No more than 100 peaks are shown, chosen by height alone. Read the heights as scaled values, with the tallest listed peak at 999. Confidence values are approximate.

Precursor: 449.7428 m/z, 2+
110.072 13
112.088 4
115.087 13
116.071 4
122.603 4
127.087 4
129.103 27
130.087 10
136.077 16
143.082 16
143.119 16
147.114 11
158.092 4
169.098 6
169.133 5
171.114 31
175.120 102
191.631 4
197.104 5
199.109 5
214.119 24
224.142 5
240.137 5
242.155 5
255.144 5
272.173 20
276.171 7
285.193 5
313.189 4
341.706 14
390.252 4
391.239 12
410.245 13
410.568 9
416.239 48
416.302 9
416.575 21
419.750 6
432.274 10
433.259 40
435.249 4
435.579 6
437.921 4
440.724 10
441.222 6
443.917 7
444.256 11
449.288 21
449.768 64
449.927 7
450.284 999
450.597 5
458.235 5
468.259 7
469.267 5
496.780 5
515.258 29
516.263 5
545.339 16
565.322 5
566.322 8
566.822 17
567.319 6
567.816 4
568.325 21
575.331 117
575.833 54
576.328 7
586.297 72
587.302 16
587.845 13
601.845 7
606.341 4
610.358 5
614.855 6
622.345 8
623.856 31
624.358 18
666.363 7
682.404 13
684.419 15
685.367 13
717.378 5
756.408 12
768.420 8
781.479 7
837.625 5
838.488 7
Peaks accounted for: Imm-R-NH3 at 112.088 | a2 at 115.087 | b2 at 143.082 | y1-NH3 at 158.092 | y1 at 175.120 | b3 at 214.119 | y2-NH3 at 255.144 | y2 at 272.173 | a4 at 285.193 | b4 at 313.189 | y4 at 458.235 | y5 at 515.258 | y5+i at 516.263 | y6 at 586.297 | y6+i at 587.302 | y7 at 685.367 | y8 at 756.408
Proposed sequence: AAAVAGGEPR
Posterior probability: 99%
Modified residues: none; Chemical formula: C37H63N13O13; Calculated monoisotopic mass: 897.4668 Da; Error: +4.7 ppm; Matched intensity: 15%; Backbone bonds with an ion: 7 of 9; Protein: tRNA(Ile)-lysidine synthase (tilS, A0A8S0W1U3); Location: 274-283; Species: Acididesulfobacillus acetoxydans; Order not shown by the fragments: G7-E8

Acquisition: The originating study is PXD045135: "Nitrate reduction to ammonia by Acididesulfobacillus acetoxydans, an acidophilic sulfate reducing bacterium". The sample material stems from Acididesulfobacillus acetoxydans. Conditions of this sample: strain: DSM 29876; material: cells; medium: anoxic basal medium with glycerol and yeast extract; time: mid-exponential phase; treatment: nitrate as electron acceptor (20 mM nitrate). The digestion used trypsin. The measurements used Orbitrap Exploris 480 as the mass spectrometer and HCD for fragmentation.